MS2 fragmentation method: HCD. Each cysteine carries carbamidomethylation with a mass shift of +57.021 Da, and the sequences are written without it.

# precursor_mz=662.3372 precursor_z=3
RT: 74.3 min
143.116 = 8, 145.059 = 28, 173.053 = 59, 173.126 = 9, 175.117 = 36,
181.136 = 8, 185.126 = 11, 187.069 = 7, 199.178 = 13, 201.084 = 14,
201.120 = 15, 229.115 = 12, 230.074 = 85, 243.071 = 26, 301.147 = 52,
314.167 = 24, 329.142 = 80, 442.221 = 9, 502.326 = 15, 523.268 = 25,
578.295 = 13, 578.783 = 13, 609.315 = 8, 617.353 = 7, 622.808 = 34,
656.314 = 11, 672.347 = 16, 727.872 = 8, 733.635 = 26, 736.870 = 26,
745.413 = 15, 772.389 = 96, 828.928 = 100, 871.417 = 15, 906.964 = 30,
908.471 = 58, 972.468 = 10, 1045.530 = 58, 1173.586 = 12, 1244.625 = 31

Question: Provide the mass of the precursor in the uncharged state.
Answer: With 1.00728 as the proton mass, (m/z − 1.00728) × 3 = 1983.990 Da.

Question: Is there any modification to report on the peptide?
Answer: Yep: carbamylation on the N-terminus.

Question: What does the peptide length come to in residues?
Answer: It contains 17 residues.

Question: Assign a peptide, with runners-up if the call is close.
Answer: [+43.0058]-EGVLAEVAQHYQDTLIR
Estimated confidence: secure, 99%
Other candidates: nothing close

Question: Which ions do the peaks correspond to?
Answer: 145.059 [a1]; 173.053 [b1]; 175.117 [y1]; 185.126 [int. LA]; 201.084 [int. AE]; 201.120 [int. EV-28]; 229.115 [int. EV]; 230.074 [b2]; 301.147 [a3]; 314.167 [int. LAE]; 329.142 [b3]; 442.221 [b4]; 502.326 [y4]; 523.268 [y8^2]; 578.295 [y9-18^2]; 578.783 [y9-17^2]; 617.353 [y5]; 672.347 [y11^2]; 736.870 [y12^2]; 745.413 [y6]; 772.389 [y13^2]; 828.928 [y14^2]; 906.964 [y16^2]; 908.471 [y7]; 1045.530 [y8]; 1173.586 [y9]; 1244.625 [y10]